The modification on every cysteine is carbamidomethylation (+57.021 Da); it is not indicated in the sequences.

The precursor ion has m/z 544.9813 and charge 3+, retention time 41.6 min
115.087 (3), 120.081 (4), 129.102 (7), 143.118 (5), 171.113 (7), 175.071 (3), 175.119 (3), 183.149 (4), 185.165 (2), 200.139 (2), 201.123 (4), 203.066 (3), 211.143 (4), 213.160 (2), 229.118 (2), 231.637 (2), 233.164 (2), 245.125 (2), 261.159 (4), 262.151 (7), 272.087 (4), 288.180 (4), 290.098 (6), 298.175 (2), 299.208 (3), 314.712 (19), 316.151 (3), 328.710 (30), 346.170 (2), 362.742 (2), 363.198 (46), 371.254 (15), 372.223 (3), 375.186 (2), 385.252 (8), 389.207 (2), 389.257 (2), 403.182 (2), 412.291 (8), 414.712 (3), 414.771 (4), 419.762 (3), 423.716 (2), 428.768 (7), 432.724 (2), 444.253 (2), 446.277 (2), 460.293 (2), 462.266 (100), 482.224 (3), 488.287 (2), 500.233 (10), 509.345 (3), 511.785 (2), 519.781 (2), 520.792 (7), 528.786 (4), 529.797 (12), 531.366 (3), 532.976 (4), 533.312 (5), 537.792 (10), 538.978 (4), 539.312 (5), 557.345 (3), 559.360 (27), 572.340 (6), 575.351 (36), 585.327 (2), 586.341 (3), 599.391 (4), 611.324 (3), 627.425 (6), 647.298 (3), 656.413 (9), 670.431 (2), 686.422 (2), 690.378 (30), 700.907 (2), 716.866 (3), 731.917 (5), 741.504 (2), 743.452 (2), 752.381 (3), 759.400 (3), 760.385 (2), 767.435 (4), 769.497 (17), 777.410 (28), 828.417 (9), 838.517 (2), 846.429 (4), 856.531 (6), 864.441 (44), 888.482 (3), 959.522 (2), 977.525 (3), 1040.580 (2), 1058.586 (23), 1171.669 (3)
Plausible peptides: {"VAKIFPLSSDIVTSR": "99%"}
Molecular formula: C74H125N19O22; Theoretical neutral mass: 1631.9247 Da; Precursor mass error: -1.6 ppm; Matched intensity: 83%; Bond coverage: 14 of 14; Precursor neutral mass: 1631.922 Da; Order not fixed by the main ion series: none
Annotated peaks: 175.119 y1, 262.151 y2, 363.198 y3, 462.266 y4, 231.637 y4²⁺, 575.351 y5, 288.180 y5²⁺, 690.378 y6, 777.410 y7, 389.207 y7²⁺, 864.441 y8, 432.724 y8²⁺, 977.525 y9, 537.792 y10²⁺, 611.324 y11²⁺, 731.917 y13²⁺, 767.435 y14²⁺, 171.113 b2, 299.208 b3, 412.291 b4, 559.360 b5, 656.413 b6, 328.710 b6²⁺, 769.497 b7, 385.252 b7²⁺, 856.531 b8, 428.768 b8²⁺, 1058.586 b10, 529.797 b10²⁺, 1171.669 b11, 586.341 b11²⁺, 245.125 y2-NH3, 346.170 y3-NH3, 444.253 y4-H2O, 557.345 y5-H2O, 759.400 y7-H2O, 760.385 y7-NH3, 846.429 y8-H2O, 423.716 y8-H2O²⁺, 959.522 y9-H2O, 528.786 y10-H2O²⁺, 838.517 b8-H2O, 419.762 b8-H2O²⁺, 1040.580 b10-H2O, 520.792 b10-H2O²⁺, 143.118 a2, 531.366 a5, 741.504 a7, 538.978 p-H2O³⁺, 175.071 SS internal, 183.149 PL-CO internal, 185.165 IV-CO internal, 200.139 AK internal, 201.123 LS internal, 203.066 SD internal, 211.143 PL internal, 213.160 IV internal, 229.118 DI internal, 233.164 IF-CO internal, 261.159 IF internal, 272.087 SSD-H2O internal, 290.098 SSD internal, 298.175 PLS internal, 316.151 SDI internal, 389.257 KIF internal, 403.182 LSSD internal, 460.293 AKIF internal, 500.233 PLSSD internal, 120.081 immonium F, 539.312 p-H2O³⁺ isotope

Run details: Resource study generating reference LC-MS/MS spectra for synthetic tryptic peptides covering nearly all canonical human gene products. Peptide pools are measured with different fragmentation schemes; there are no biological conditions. Sample details: run type: standard. For these spectra the fragmentation method was HCD. Origin: chemical peptide synthesis.